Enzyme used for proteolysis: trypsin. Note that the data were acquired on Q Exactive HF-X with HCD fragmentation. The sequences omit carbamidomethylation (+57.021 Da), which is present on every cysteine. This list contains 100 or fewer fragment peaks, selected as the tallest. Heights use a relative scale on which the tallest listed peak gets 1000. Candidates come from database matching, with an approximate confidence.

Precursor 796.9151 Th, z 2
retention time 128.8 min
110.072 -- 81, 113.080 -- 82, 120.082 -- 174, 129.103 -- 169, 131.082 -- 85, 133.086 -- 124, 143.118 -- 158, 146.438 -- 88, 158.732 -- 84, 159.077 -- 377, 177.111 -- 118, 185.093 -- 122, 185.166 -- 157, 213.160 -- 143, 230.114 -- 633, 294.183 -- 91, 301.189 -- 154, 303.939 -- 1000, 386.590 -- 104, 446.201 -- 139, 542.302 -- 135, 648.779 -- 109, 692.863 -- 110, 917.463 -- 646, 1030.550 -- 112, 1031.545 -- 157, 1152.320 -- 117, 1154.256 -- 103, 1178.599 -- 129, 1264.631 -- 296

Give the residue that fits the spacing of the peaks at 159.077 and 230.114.
The observed gap, 71.037, agrees with the residue mass of alanine (A), 71.037.

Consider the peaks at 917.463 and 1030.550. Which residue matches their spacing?
Between the peaks lies a gap of 113.087, matching leucine or isoleucine (L/I), for which the residue mass is 113.084.

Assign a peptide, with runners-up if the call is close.
SAAVSFIPFMTFFK, almost certain, 99%

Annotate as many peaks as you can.
917.46 is y(7) | 230.11 is b(3) | 159.08 is b(2) | 120.08 is immonium F | 129.10 is y(1)-H2O | 542.30 is y(4) | 1030.55 is y(8) | 294.18 is y(2) | 131.08 is a(2)

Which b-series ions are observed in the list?
b2 and b3.

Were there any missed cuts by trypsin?
No missed sites.

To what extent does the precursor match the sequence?
Using the theoretical m/z of 796.9127, one obtains an error of +3.0 ppm.